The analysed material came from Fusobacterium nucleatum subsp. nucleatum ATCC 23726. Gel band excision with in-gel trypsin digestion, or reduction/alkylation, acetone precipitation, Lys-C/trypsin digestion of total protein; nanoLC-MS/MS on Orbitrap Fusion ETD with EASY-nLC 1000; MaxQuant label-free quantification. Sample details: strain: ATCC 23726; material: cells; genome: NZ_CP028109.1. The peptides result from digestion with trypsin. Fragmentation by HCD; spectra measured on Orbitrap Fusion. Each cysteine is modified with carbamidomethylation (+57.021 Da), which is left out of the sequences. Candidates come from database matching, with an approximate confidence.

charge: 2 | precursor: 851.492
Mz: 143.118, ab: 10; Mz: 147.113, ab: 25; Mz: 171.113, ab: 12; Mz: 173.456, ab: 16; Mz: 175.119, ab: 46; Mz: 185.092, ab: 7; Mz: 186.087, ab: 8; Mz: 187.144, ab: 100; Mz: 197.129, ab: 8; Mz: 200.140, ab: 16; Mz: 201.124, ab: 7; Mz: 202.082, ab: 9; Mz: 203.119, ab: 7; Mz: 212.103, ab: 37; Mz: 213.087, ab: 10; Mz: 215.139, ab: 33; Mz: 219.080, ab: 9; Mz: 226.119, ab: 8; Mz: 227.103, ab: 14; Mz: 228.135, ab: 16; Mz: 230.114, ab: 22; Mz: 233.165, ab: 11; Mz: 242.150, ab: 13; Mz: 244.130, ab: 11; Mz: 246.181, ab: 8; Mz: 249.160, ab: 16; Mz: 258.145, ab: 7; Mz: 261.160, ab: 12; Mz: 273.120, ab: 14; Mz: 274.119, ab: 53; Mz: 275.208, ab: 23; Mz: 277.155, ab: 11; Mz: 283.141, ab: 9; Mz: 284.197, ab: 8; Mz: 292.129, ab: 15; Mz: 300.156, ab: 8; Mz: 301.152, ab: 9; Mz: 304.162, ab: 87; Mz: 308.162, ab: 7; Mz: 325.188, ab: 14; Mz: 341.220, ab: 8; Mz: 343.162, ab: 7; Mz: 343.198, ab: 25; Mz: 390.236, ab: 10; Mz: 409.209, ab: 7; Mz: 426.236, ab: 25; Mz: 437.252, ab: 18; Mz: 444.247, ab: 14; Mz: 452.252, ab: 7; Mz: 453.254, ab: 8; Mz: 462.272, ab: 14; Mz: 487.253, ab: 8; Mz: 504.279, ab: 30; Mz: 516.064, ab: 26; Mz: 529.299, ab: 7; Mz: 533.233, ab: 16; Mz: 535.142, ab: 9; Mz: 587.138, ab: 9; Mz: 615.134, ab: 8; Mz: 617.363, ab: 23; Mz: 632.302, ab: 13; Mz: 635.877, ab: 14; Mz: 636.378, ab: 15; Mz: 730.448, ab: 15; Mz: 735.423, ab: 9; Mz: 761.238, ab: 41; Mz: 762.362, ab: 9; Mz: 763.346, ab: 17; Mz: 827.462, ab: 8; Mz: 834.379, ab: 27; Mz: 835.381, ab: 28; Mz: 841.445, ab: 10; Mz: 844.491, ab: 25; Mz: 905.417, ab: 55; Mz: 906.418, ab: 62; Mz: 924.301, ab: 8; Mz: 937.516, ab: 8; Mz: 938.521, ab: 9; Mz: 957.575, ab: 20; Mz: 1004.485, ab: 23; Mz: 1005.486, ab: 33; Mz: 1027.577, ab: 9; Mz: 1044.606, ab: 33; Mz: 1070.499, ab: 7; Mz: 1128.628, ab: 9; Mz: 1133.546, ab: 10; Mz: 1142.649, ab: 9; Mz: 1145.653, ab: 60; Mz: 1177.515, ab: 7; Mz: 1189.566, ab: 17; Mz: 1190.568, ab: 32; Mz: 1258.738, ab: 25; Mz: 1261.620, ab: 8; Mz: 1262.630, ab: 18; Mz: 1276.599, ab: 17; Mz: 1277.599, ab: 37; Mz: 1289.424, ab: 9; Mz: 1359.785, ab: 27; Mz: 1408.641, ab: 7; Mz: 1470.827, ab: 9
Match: TIQTLTSLNLLNDKK (prob. 99%)
Calculated monoisotopic mass: 1700.9672 Da
Share of listed intensity explained: 33%
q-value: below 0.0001
Protein: Glutamate racemase (murI, Q8REE6)
Position in protein: 215-229
Protein's organism: Fusobacterium nucleatum
Precursor neutral mass: 1700.969 Da
Stretches of unproven order: T1-I2
Fragment assignments: 147.11 is y1 | 187.14 is a2 | 197.13 is b2-18 | 215.14 is b2 | 275.21 is y2 | 325.19 is b3-18 | 341.22 is internal-LNL | 343.16 is internal-LND | 343.20 is b3 | 390.24 is y3 | 426.24 is b4-18 | 444.25 is b4 | 487.25 is y4-17 | 504.28 is y4 | 617.36 is y5 | 730.45 is y6 | 735.42 is y13-18^2+ | 827.46 is y7-17 | 844.49 is y7 | 957.58 is y8 | 1027.58 is y9-17 | 1044.61 is y9 | 1128.63 is y10-17 | 1145.65 is y10 | 1258.74 is y11 | 1359.79 is y12 | 1470.83 is y13-17